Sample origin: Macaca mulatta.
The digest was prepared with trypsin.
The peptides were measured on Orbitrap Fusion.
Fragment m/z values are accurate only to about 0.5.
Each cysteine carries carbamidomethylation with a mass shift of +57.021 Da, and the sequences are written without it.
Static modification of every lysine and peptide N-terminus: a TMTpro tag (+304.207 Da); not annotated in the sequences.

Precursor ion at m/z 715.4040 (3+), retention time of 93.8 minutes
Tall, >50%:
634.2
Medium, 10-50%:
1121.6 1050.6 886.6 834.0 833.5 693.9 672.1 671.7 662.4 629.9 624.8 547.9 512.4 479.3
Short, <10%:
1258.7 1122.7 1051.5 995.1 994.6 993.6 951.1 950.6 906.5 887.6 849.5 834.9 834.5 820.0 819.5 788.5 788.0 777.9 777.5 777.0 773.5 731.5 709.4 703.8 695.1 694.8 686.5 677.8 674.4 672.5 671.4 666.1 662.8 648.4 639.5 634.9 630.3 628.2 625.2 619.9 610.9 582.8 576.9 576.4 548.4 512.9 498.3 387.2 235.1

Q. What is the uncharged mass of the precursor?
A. Computed: 2143.190 Da. Method: (m/z − 1.00728) × 3.

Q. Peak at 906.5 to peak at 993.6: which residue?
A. The separation is 87.1, consistent with serine (S) at residue mass 87.0.

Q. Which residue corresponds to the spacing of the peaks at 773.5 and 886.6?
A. The match is leucine or isoleucine (L/I): gap 113.1, residue mass 113.1.

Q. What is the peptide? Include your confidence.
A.
* LQQVLHAGSGPCLPHLL - high, 99%

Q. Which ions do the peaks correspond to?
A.
- 479.3: y4+
- 512.4: b6++
- 547.9: b7++
- 619.9: b9++
- 629.9: y12++
- 634.2: b15+++
- 648.4: b10++
- 671.7: b16+++
- 674.4: b3+
- 686.5: y13++
- 773.5: b4+
- 777.0: b12++
- 833.5: b13++
- 849.5: y7+
- 886.6: b5+
- 887.6: b5+ M+1
- 906.5: y8+
- 950.6: b15++
- 993.6: y9+
- 994.6: y9+ M+1
- 1050.6: y10+
- 1051.5: y10+ M+1
- 1121.6: y11+
- 1122.7: y11+ M+1
- 1258.7: y12+